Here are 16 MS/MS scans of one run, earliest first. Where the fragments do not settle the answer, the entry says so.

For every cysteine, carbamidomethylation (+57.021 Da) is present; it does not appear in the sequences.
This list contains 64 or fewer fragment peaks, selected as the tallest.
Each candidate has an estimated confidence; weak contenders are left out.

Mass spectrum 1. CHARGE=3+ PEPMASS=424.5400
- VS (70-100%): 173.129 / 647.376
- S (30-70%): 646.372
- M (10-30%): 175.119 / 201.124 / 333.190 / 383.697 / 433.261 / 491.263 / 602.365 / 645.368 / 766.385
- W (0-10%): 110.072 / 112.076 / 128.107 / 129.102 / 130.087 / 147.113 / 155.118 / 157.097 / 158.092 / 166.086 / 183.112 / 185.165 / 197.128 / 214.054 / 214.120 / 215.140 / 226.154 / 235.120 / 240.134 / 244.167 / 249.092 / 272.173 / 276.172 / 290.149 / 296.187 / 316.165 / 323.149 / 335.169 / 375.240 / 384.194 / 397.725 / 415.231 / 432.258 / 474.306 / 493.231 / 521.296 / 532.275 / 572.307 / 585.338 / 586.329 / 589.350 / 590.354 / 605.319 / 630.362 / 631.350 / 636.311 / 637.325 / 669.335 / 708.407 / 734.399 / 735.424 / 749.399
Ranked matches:
  GSITM(+15.99)PHEEVR | high
Chemical formula: C52H86N16O19S; Matched intensity: 14%; Bonds covered: 4 of 10; Source protein: HTH-type transcriptional regulator RamB (ramB, P9WMI1); Precursor neutral mass: 1270.598 Da
Explained peaks: y6 (766.385), y1 (175.119), y6(2+) (383.697), y4 (532.275), immonium H (110.072), y5(2+) (335.169), p(2+) (636.311), y5 (669.335), b3-H2O (240.134), y1-NH3 (158.092)

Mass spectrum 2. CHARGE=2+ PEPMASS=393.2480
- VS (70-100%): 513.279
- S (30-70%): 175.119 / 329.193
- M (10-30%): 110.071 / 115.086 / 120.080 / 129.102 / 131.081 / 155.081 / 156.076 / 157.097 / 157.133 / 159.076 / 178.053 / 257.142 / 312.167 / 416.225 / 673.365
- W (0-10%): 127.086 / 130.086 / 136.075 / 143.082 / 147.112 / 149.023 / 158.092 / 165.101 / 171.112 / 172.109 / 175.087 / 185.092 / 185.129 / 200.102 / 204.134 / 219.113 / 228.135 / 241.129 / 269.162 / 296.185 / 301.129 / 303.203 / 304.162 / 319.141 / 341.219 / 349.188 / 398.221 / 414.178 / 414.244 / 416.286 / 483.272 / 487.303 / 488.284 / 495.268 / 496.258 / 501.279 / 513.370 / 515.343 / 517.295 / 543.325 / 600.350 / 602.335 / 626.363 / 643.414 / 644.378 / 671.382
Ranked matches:
  AAGAVIVGK | high
Chemical formula: C35H64N10O10; Matched intensity: 15%; Bonds covered: 6 of 8; Source protein: Putative amidase AmiA2 (amiA2, P9WQ99); Precursor neutral mass: 784.481 Da
Explained peaks: y1-H2O (129.102), a2 (115.086), y1 (147.112), y3 (303.203), y2 (204.134), b2 (143.082), y1-NH3 (130.086), y4 (416.286), y7 (643.414), b3 (200.102), a3 (172.109)

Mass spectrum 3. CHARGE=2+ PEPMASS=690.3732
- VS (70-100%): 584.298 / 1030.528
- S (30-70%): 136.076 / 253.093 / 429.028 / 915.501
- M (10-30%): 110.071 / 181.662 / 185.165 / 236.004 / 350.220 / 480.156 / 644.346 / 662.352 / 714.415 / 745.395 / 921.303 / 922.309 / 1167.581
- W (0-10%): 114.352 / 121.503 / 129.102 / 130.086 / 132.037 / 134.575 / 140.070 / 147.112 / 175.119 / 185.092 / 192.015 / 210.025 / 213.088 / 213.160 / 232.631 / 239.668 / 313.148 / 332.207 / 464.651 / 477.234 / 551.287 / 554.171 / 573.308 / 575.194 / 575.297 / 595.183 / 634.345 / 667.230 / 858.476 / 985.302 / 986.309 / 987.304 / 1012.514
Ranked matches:
  LVHDGLTAQQAAR | very high
Chemical formula: C58H98N20O19; Matched intensity: 59%; Bonds covered: 8 of 12; Source protein: Probable transcriptional regulatory protein (Possibly ArsR-family) (Rv0576, O53773); Precursor neutral mass: 1378.732 Da
Explained peaks: y11(2+) (584.298), y10 (1030.528), y9 (915.501), int(HD) (253.093), y7 (745.395), a2 (185.165), immonium H (110.071), y11 (1167.581), b3 (350.220), y6 (644.346), y11-H2O(2+) (575.297), y1 (175.119), y8 (858.476), b2 (213.160), b3-H2O (332.207), y5 (573.308), y10-H2O (1012.514)

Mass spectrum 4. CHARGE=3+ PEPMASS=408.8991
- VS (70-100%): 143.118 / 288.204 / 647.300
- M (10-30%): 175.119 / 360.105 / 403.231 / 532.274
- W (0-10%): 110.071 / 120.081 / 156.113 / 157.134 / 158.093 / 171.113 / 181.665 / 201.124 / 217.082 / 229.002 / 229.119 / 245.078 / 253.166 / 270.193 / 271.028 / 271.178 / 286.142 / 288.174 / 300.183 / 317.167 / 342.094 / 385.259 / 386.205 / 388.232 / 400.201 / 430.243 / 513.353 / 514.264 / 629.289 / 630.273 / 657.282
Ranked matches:
  LQADFHKPLR | low
Precursor neutral mass: 1223.675 Da
Explained peaks: y2 (288.204), y1 (175.119), p-NH3(3+) (403.231), y2-NH3 (271.178), y1-NH3 (158.093), immonium F (120.081), immonium H (110.071), y3 (385.259), y4 (513.353), y2-H2O (270.193)

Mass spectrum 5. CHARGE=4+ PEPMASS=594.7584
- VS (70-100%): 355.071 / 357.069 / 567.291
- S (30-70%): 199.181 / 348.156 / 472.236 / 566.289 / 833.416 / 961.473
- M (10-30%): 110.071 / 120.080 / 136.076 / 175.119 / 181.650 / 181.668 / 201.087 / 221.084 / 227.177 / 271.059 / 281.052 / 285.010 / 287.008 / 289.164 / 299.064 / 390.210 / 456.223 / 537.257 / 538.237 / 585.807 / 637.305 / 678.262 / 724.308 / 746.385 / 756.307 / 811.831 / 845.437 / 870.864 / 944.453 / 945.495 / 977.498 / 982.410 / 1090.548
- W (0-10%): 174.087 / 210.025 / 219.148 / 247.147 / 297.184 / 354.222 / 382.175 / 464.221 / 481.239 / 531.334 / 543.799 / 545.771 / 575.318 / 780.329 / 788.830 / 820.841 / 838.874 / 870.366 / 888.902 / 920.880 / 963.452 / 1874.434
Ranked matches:
  NSGAHAVVEGVGDHGCEYM(+15.99)TGGR | high
Chemical formula: C95H146N32O36S2; Matched intensity: 20%; Bonds covered: 9 of 22; Source protein: Glutamate synthase [NADPH] large chain (gltB, P96218); Precursor neutral mass: 2375.004 Da
Explained peaks: y4 (390.210), y14(2+) (756.307), y14-CH4SO(2+) (724.308), immonium Y (136.076), y1 (175.119), b7 (637.305), y3 (289.164), immonium H (110.071), y16(2+)+i (870.864), y12(2+) (678.262), b6 (538.237), y15-H2O(2+) (811.831), y9-CH4SO (982.410), y15(2+) (820.841), y15-CH4SO(2+) (788.830), a2 (174.087), b17(2+) (838.874), y16(2+) (870.366)

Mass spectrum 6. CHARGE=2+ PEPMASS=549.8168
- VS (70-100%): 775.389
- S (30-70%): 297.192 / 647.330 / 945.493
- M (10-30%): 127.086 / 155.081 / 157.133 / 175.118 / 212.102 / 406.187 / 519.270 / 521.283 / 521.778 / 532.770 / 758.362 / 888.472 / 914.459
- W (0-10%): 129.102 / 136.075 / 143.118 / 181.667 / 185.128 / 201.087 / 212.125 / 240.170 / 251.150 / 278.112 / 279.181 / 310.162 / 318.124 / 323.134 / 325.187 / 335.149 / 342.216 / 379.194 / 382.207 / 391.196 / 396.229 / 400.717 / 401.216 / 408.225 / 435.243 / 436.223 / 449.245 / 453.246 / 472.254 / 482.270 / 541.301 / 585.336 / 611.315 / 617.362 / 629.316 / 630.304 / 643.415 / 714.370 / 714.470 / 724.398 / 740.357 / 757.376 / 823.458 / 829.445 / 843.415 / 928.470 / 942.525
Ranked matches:
  RLPDELVTR | high
Chemical formula: C47H83N15O15; Matched intensity: 9%; Bonds covered: 7 of 8; Source protein: Hydroxylase (Rv3094c, O05773); Precursor neutral mass: 1097.619 Da
Explained peaks: y1 (175.118), p-NH3(2+) (541.301), y7 (829.445), y5 (617.362), b7 (823.458), b4 (482.270), y6-H2O (714.370), y8 (942.525), b6 (724.398), b5 (611.315)

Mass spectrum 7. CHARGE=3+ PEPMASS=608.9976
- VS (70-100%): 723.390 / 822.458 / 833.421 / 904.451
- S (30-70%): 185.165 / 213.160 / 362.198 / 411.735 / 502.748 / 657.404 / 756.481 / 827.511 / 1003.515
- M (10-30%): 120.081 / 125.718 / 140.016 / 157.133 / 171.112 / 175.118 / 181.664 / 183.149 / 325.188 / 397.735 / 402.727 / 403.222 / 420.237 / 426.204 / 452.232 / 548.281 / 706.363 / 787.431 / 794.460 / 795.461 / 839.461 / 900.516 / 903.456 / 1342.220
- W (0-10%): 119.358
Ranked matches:
  QQRPAAAVVAGDICAIGK | high
Chemical formula: C77H133N25O24S; Matched intensity: 53%; Bonds covered: 5 of 17; Source protein: Elongation factor G-like protein (Rv0120c, P9WNM9); Precursor neutral mass: 1823.971 Da
Explained peaks: y8 (833.421), y9 (904.451), b8 (822.458), b7 (723.390), b7(2+) (362.198), b8(2+) (411.735), y10 (1003.515), b8-NH3(2+) (403.222), b8-H2O(2+) (402.727), y5 (548.281), int(AV) (171.112), a8 (794.460), b7-NH3 (706.363)

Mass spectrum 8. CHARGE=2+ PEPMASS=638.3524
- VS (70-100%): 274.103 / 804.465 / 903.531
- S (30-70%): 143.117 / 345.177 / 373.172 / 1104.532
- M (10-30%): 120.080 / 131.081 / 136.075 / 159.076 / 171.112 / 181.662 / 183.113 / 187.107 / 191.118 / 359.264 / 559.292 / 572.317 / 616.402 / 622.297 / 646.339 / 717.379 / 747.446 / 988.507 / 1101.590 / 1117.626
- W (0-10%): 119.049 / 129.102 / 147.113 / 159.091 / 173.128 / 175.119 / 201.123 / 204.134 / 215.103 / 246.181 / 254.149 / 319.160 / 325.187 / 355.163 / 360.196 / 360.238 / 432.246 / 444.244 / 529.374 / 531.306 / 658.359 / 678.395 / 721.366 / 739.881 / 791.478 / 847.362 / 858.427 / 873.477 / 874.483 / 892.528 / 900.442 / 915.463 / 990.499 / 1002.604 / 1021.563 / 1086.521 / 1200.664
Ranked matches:
  SADVVGMSGLLVK | very high
Chemical formula: C55H98N14O18S; Matched intensity: 58%; Bonds covered: 10 of 12; Source protein: Methionine synthase (metH, O33259); Precursor neutral mass: 1274.690 Da
Explained peaks: y8 (804.465), b3 (274.103), y9 (903.531), b4 (373.172), int(GL-CO) (143.117), a4 (345.177), int(DV-CO) (187.107), a2 (131.081), b2 (159.076), int(GL) (171.112), y6 (616.402), y7 (747.446), y3 (359.264), y11 (1117.626), y10 (1002.604), y2 (246.181), y1 (147.113), int(DV) (215.103), b4-H2O (355.163), y5 (529.374), y1-H2O (129.102)
Apparently also in the isolation window: ISAYDYVLDSTIPDKGR, charge 3, m/z 638.33; its peaks: y1 (175.119), b2 (201.123), y3 (360.238), y5 (572.317), y8 (873.477), y9 (988.507), y10 (1101.590), y11 (1200.664)

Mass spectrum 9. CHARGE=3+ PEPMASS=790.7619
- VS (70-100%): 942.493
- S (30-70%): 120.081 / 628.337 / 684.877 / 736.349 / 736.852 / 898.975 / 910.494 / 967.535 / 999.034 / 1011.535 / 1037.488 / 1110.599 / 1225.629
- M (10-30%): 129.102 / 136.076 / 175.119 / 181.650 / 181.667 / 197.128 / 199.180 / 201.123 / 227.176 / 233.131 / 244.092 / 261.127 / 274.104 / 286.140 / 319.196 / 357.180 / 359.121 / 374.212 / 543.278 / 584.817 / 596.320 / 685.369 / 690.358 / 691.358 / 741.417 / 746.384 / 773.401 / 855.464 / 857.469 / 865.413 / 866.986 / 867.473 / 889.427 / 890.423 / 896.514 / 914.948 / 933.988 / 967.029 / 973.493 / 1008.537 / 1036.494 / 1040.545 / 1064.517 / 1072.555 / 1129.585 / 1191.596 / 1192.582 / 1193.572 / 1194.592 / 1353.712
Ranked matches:
  ILM(+15.99)LSSNNILSPASGRPLAM(+15.99)PR | high
Chemical formula: C101H176N30O31S2; Matched intensity: 36%; Bonds covered: 10 of 21; Source protein: DNA-directed RNA polymerase subunit beta' (rpoC, P9WGY7); Precursor neutral mass: 2369.264 Da
Explained peaks: y18(2+) (942.493), y19(2+) (999.034), y17(2+) (898.975), y13(2+) (684.877), b19-H2O(2+) (967.535), y18-CH4SO(2+) (910.494), y12(2+) (628.337), a2 (199.180), b3 (374.212), y19-CH4SO(2+) (967.029), y20(2+) (1072.555), y1 (175.119), y18-NH3(2+) (933.988), b2 (227.176), y16(2+) (855.464), b13-NH3 (1353.712), y11(2+) (584.817), y14(2+) (741.417)

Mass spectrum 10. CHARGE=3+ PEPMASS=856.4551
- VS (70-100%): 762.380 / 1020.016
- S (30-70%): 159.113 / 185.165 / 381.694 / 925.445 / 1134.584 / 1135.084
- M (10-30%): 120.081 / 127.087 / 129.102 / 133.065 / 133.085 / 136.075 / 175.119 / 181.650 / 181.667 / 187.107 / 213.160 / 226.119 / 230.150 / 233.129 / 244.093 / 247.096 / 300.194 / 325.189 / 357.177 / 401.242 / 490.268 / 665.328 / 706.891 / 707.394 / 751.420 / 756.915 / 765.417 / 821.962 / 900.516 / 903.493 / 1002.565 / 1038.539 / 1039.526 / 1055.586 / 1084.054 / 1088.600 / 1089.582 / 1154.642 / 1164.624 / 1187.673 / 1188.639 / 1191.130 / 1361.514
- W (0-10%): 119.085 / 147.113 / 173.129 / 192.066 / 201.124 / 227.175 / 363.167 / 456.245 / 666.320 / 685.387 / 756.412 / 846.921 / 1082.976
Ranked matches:
  SVLTKPTRPDLSSFIYPPYTER | high
Chemical formula: C118H183N29O35; Matched intensity: 59%; Bonds covered: 9 of 21; Source protein: Aldehyde dehydrogenase (Rv0147, P96824); Precursor neutral mass: 2566.343 Da
Explained peaks: y17(2+) (1020.016), y6 (762.380), y19(2+)+i (1135.084), int(VL-CO) (185.165), y6(2+) (381.694), a2 (159.113), y7 (925.445), y19(2+) (1134.584), b2 (187.107), y18(2+) (1084.054), y5 (665.328), immonium F (120.081), y20(2+) (1191.130), int(VL) (213.160), b14-NH3(2+) (756.915), b15(2+) (821.962), b14(2+) (765.417), b3 (300.194), y1 (175.119), immonium Y (136.075), int(TK) (230.150), b16(2+) (903.493), y8 (1038.539), b4 (401.242), b14-H2O(2+) (756.412), int(LS) (201.124), int(LS-CO) (173.129)

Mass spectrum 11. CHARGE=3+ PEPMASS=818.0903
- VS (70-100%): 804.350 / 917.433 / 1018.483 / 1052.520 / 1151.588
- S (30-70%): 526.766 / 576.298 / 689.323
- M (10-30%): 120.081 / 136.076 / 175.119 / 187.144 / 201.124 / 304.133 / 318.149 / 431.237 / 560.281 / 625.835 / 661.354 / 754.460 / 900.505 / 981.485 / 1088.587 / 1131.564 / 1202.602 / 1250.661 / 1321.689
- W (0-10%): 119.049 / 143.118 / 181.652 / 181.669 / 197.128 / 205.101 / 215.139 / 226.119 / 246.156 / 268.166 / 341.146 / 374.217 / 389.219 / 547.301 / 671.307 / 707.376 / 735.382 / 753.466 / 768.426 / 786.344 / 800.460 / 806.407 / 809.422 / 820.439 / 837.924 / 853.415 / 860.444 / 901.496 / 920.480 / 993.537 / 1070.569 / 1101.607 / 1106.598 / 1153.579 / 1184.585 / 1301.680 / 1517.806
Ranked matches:
  TMALVAEHGAAVVALTIDEEGQAR | very high
Chemical formula: C104H174N30O36S; Matched intensity: 76%; Bonds covered: 16 of 23; Source protein: Methionine synthase (metH, O33259); Precursor neutral mass: 2451.249 Da
Explained peaks: y7 (804.350), y9 (1018.483), b12 (1151.588), y8 (917.433), b11 (1052.520), y6 (689.323), b12(2+) (576.298), b11(2+) (526.766), y4 (431.237), b14 (1321.689), b13 (1250.661), y11 (1202.602), y5 (560.281), b13(2+) (625.835), y10 (1131.564), y1 (175.119), b14(2+) (661.354), b10 (981.485), b3 (304.133), int(LT-CO) (187.144), y12 (1301.680), y2 (246.156), a2 (205.101), y7-H2O (786.344), b16(2+) (768.426), y6-H2O (671.307), int(LT) (215.139), int(LT-H2O) (197.128), b8 (853.415), y17-NH3(2+) (860.444), y11-H2O (1184.585), b16-H2O (1517.806), y3 (374.217)

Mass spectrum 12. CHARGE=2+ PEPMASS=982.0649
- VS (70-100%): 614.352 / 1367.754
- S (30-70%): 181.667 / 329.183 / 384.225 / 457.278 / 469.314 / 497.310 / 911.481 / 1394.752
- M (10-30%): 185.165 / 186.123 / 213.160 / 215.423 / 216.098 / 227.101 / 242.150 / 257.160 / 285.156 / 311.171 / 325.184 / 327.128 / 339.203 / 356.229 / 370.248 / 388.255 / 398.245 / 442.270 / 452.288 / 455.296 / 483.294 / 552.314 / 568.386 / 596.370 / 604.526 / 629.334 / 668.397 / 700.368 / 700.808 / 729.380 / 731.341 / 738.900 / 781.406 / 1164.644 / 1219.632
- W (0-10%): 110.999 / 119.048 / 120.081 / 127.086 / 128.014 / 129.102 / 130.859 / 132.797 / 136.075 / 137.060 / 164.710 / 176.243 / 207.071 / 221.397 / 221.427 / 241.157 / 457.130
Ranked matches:
  VLGGGIVPGSVTLLAGDPGVGK | high
Chemical formula: C88H151N23O27; Matched intensity: 39%; Bonds covered: 7 of 21; Source protein: DNA repair protein RadA (radA, P9WHJ9); Precursor neutral mass: 1962.115 Da
Explained peaks: y15 (1367.754), y5 (457.278), b6 (497.310), b5 (384.225), a6 (469.314), int(PGVG) (311.171), int(LGGG) (285.156), a5 (356.229), b2 (213.160), y2-H2O (186.123), y7 (629.334), y8 (700.368), int(LAG) (242.150), a7 (568.386), b7 (596.370), int(GDPG) (327.128), a2 (185.165), y1-H2O (129.102)

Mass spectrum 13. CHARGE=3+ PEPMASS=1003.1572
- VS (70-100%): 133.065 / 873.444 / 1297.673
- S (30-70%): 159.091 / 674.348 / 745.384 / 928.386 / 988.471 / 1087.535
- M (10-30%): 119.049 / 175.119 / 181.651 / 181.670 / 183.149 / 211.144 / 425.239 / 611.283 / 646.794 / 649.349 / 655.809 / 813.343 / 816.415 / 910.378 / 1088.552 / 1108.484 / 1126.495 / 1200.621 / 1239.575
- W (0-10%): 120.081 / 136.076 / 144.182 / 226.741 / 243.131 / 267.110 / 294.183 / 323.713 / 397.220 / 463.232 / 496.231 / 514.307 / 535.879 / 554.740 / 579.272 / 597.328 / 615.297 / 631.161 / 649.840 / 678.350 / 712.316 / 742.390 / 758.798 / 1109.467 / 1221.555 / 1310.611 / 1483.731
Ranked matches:
  EHTICATDPTLAVDWPLVDGAAPSLSDR | very high
Chemical formula: C130H203N35O45S; Matched intensity: 74%; Bonds covered: 17 of 27; Source protein: dTDP-4-dehydrorhamnose 3,5-epimerase (rmlC, P9WH11); Precursor neutral mass: 3006.450 Da
Explained peaks: y13 (1297.673), y9 (873.444), y10 (988.471), y6 (674.348), y11 (1087.535), b8 (928.386), immonium W (159.091), y7 (745.384), y12 (1200.621), int(PL) (211.144), b8-H2O (910.378), y1 (175.119), int(PL-CO) (183.149), int(PLVD) (425.239), y13(2+) (649.349), y8 (816.415), b12-H2O(2+) (646.794), b10-H2O (1108.484), b12(2+) (655.809), b10 (1126.495), b11-H2O(2+) (611.283), b7 (813.343), b11 (1239.575), y14(2+) (742.390), int(PTLAVD) (597.328), b2 (267.110), b6 (712.316), b12 (1310.611), y14 (1483.731), b4-H2O (463.232), b11-H2O (1221.555), b10-H2O(2+) (554.740)

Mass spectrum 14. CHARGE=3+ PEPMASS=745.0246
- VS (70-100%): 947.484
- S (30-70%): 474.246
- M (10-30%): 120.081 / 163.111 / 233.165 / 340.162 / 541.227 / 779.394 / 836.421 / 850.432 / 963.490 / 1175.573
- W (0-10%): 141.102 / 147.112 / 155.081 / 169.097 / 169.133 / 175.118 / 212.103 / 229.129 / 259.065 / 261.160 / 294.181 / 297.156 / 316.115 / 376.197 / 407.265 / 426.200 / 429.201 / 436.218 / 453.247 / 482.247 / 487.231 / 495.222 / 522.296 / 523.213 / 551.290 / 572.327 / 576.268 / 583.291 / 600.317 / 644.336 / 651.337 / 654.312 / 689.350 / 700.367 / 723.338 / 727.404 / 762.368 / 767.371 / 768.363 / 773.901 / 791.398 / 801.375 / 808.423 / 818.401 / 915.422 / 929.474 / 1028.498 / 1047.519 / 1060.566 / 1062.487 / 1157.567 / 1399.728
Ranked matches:
  AGNM(+15.99)LSVFFGETPVTDFASAR | low
Precursor neutral mass: 2232.052 Da
Explained peaks: immonium F (120.081), y9 (963.490), y11-H2O (1175.573), y7 (767.371), y2-NH3 (229.129), y1 (175.118), y10-NH3 (1047.519), y9(2+) (482.247), b8-H2O (818.401), y5 (551.290)
Apparently also in the isolation window: FIGEEIFPGGQLPAQEDIFK, charge 3, m/z 745.72; its peaks: y1 (147.112), b2 (261.160), y2 (294.181), y3 (407.265), b5 (576.268), y5 (651.337), b6 (689.350), y6 (779.394), b7 (836.421), y7 (850.432), y8 (947.484), y9 (1060.566)

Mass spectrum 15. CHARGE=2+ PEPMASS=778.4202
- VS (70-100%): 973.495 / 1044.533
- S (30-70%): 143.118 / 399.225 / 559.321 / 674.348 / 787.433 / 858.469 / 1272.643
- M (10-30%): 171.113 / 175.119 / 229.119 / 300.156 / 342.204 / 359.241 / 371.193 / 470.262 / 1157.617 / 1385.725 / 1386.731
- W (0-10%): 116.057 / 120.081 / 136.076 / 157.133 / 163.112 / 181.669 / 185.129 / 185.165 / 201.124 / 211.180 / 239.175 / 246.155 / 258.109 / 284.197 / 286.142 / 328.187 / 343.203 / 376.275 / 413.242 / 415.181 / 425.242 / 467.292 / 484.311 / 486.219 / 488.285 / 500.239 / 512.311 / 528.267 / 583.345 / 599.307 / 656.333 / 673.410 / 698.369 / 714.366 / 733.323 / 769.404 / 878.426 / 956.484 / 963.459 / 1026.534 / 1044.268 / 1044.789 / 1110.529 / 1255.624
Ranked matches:
  AVIDLADALDAELAR | very high
Chemical formula: C67H114N18O24; Matched intensity: 86%; Bonds covered: 13 of 14; Source protein: DNA polymerase I (polA, P9WNU5); Precursor neutral mass: 1554.826 Da
Explained peaks: y10 (1044.533), y9 (973.495), y8 (858.469), y12 (1272.643), y5 (559.321), a2 (143.118), y6 (674.348), b4 (399.225), y7 (787.433), y11 (1157.617), b2 (171.113), int(DLA) (300.156), int(ID) (229.119), y13+i (1386.731), y1 (175.119), int(LADA) (371.193), y13 (1385.725), int(IDL) (342.204), y3 (359.241), b3 (284.197), int(ID-CO) (201.124), int(VID) (328.187), b5 (512.311), a5 (484.311), int(IDLA) (413.242), y4 (488.285), y2 (246.155), y6-H2O (656.333), b8 (769.404), b7 (698.369), int(LA-CO) (157.133), int(LA) (185.129), int(DLAD) (415.181), b6 (583.345), int(ADA) (258.109), y12-NH3 (1255.624)

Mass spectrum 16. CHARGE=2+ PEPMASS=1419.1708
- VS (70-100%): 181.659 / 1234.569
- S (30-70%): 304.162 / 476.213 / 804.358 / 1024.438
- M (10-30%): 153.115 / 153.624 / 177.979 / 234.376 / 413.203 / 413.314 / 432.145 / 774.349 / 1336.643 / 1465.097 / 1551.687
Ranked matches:
  TDTLVDELTADITNTPLGYGGVDGDER | low
Precursor neutral mass: 2836.327 Da
Explained peaks: y12 (1234.569), y2 (304.162), y4 (476.213), y10 (1024.438), y8 (804.358), b4-H2O (413.203), b7 (774.349)

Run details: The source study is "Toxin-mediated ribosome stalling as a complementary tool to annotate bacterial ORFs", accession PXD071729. organism=Mycobacterium tuberculosis H37Rv. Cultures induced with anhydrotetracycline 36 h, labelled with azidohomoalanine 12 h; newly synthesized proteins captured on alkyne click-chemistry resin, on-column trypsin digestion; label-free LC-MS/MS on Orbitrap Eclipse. The proteins underwent trypsin digestion. Run on Orbitrap Eclipse.